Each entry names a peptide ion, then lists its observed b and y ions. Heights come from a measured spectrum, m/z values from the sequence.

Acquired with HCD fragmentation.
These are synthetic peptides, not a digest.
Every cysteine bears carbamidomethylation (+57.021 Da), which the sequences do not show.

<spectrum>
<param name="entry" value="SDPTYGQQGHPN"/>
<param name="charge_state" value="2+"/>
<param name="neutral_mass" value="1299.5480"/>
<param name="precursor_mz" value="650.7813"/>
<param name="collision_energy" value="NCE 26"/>
<masses>203.066 230.114 300.119 401.167 424.194 450.702 549.752 552.253 564.230 607.265 621.251 680.311 737.333 749.310 900.396 1001.444 1071.449 1098.496</masses>
<heights>3 9 1 4 3 1 100 4 4 2 1 2 24 1 17 8 1 7</heights>
<label>"b2" "y2" "b3" "b4" "y4" "y8^2" "y10^2" "y5" "b5" "y11^2" "b6" "y6" "y7" "b7" "y8" "y9" "b10" "y10"</label>
</spectrum>

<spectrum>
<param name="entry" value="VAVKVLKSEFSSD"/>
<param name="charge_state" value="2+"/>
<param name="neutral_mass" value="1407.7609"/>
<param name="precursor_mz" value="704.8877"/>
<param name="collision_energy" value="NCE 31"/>
<masses>134.045 171.113 221.077 270.181 308.109 398.276 455.177 497.345 551.337 570.301 584.220 594.853 610.429 619.835 638.369 655.354 738.524 799.347 912.431 1011.499 1101.667 1139.594 1188.699 1238.663</masses>
<heights>12 100 37 26 18 20 13 49 7 35 9 15 38 27 12 16 11 32 53 81 11 55 11 12</heights>
<label>"y1" "b2" "y2" "b3" "y3" "b4" "y4" "b5" "b10^2" "y10^2" "y5" "b11^2" "b6" "y11^2" "b12^2" "y12^2" "b7" "y7" "y8" "y9" "b10" "y10" "b11" "y11"</label>
</spectrum>

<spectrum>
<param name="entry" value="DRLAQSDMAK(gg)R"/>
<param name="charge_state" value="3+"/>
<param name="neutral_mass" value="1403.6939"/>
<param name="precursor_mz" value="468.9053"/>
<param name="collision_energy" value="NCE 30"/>
<masses>175.119 228.632 244.651 272.135 292.661 310.171 336.177 367.684 385.219 393.691 411.200 417.257 456.257 488.294 567.290 584.315 619.334 671.347 734.361 786.374 821.393 917.415 988.452</masses>
<heights>18 3 4 10 13 10 4 2 16 4 2 33 80 100 2 52 76 16 33 74 40 6 2</heights>
<label>"y1" "b4^2" "y3^2" "b2" "b5^2" "y4^2" "b6^2" "y5^2" "b3" "b7^2" "y6^2" "y2" "b4" "y3" "y9^2" "b5" "y4" "b6" "y5" "b7" "y6" "b8" "b9"</label>
</spectrum>

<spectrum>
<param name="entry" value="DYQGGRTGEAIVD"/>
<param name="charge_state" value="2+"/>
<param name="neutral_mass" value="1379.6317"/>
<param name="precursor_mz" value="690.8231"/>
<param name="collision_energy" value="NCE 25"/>
<masses>134.045 233.113 279.098 346.197 407.156 417.234 464.178 482.710 518.228 551.778 574.770 624.304 677.300 835.369 917.469 964.412 974.490 1035.449 1102.549 1148.533</masses>
<heights>3 78 8 6 8 2 3 7 60 7 43 16 6 2 2 11 20 71 6 100</heights>
<label>"y1" "y2" "b2" "y3" "b3" "y4" "b4" "b9^2" "b10^2" "y11^2" "b11^2" "b12^2" "b6" "b8" "y9" "b9" "y10" "b10" "y11" "b11"</label>
</spectrum>

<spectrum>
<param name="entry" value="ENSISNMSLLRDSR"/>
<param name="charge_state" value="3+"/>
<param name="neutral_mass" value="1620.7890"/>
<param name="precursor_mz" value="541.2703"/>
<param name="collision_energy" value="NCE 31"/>
<masses>175.119 244.093 262.151 331.125 423.743 489.263 546.285 589.801 646.343 689.859 746.880</masses>
<heights>2 3 28 2 3 5 13 100 15 32 4</heights>
<label>"y1" "b2" "y2" "b3" "y7^2" "y8^2" "y9^2" "y10^2" "y11^2" "y12^2" "y13^2"</label>
</spectrum>

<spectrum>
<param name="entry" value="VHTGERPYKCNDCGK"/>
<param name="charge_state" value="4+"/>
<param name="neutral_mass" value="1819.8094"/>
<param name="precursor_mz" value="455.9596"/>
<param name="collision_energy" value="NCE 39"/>
<masses>147.113 204.134 237.135 338.182 364.165 377.136 441.184 479.192 495.219 524.246 528.901 571.242 593.235 649.292 713.814 742.324 753.265 792.848 881.360 1044.424 1141.476</masses>
<heights>33 53 94 5 100 4 2 38 5 3 10 7 29 7 6 27 38 11 7 4 5</heights>
<label>"y1" "y2" "b2" "b3" "y3" "y6^2" "y7^2" "y4" "y12^3" "b5" "y13^3" "y9^2" "y5" "y10^2" "y11^2" "y12^2" "y6" "y13^2" "y7" "y8" "y9"</label>
</spectrum>

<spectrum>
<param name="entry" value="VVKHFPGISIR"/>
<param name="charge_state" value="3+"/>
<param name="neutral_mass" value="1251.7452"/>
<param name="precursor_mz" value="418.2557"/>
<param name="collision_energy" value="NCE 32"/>
<masses>175.119 199.144 288.203 306.187 321.700 327.239 375.235 463.764 488.319 527.811 545.341 577.346 611.366 642.393 765.441 789.462 926.521</masses>
<heights>16 5 4 1 32 2 31 17 13 6 53 4 7 100 3 32 11</heights>
<label>"y1" "b2" "y2" "b5^2" "y6^2" "b3" "y3" "y8^2" "y4" "y9^2" "y5" "y10^2" "b5" "y6" "b7" "y7" "y8"</label>
</spectrum>

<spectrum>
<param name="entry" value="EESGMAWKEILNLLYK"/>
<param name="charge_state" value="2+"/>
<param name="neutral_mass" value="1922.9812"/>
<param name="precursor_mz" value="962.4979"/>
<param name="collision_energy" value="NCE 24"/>
<masses>147.113 310.176 423.260 534.186 536.344 605.224 650.387 694.829 695.908 751.371 763.471 789.939 791.303 807.913 833.455 876.555 889.445 897.977 1005.598 1048.440 1133.693 1161.525 1274.609 1319.772 1388.651 1390.809 1501.736 1614.820 1777.883</masses>
<heights>22 83 35 10 18 25 19 22 9 58 25 14 23 15 100 19 20 20 53 15 46 14 14 39 14 26 17 36 11</heights>
<label>"y1" "y2" "y3" "b5" "y4" "b6" "y5" "b12^2" "y11^2" "b13^2" "y6" "y13^2" "b7" "b14^2" "y14^2" "y7" "b15^2" "y15^2" "y8" "b9" "y9" "b10" "b11" "y10" "b12" "y11" "b13" "b14" "b15"</label>
</spectrum>